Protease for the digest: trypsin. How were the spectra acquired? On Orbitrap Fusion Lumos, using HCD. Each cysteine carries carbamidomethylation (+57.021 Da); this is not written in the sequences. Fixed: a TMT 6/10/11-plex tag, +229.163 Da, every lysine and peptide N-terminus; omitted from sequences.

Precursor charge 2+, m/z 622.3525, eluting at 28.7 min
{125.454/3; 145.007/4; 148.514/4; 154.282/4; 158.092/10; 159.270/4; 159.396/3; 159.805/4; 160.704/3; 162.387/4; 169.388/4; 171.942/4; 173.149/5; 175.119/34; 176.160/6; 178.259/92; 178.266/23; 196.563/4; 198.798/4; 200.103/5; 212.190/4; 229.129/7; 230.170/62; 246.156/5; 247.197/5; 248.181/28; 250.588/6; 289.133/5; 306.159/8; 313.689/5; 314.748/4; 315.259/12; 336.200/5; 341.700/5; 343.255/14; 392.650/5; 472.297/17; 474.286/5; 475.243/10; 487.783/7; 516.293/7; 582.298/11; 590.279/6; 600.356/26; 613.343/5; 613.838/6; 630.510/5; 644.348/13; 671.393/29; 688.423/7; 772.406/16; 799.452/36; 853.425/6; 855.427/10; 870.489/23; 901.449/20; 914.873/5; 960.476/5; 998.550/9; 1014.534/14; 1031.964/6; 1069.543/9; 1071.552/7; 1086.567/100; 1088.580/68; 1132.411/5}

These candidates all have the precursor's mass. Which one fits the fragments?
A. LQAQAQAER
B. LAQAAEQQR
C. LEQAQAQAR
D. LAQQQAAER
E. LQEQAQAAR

Best fit: C
For the b and y ions, the match counts are 3 for A, 3 for B, 12 for C, 3 for D and 9 for E.

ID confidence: 99%
Peak assignments: 158.092 [y1-NH3]; 175.119 [y1]; 229.129 [y2-NH3]; 230.170 [tag ion]; 246.156 [y2]; 315.259 [a1]; 343.255 [b1]; 472.297 [b2]; 600.356 [b3]; 613.343 [parent-H2O²⁺]; 613.838 [parent-NH3²⁺]; 644.348 [y6]; 671.393 [b4]; 772.406 [y7]; 799.452 [b5]; 870.489 [b6]; 901.449 [y8]; 998.550 [b7]